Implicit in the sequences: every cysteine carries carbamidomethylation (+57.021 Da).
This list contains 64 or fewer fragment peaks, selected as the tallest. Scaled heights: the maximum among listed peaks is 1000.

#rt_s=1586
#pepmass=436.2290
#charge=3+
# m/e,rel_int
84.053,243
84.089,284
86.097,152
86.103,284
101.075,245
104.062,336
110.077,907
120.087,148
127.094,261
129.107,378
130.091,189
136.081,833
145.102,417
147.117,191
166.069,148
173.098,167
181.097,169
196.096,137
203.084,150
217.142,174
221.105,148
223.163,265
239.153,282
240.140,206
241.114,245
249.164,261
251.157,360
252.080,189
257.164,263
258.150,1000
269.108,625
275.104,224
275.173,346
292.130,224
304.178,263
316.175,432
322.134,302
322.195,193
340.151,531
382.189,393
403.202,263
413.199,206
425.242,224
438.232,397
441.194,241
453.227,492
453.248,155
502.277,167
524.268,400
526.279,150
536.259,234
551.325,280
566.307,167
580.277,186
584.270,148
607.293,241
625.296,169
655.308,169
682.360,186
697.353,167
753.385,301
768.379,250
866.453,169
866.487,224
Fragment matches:
mz,ion
86.097,L/I immonium
101.075,Q immonium
130.091,y1-NH3
145.102,a2
147.117,y1
173.098,b2
221.105,b4^2
257.164,y2-H2O
258.150,y2-NH3
275.173,y2
316.175,int. LAM
322.195,int. HLA
340.151,int. AMH
382.189,int. MHL
413.199,a4
425.242,y7-NH3^2
438.232,y3
441.194,b4
453.227,int. AMHL
502.277,y8^2
536.259,b5-H2O
551.325,y4
607.293,b6-H2O
625.296,b6
682.360,y5
753.385,y6
866.487,y7
Matches:
- TAMHLAMLYQK	0.99
Formula: C58H95N15O15S2
Monoisotopic mass: 1305.6573 Da
Error: +6.0 ppm
Matched intensity: 44%
Cleavages seen: 9 of 10
Residues whose order the peaks leave open: T1-A2

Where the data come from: The proteins were cleaved with trypsin.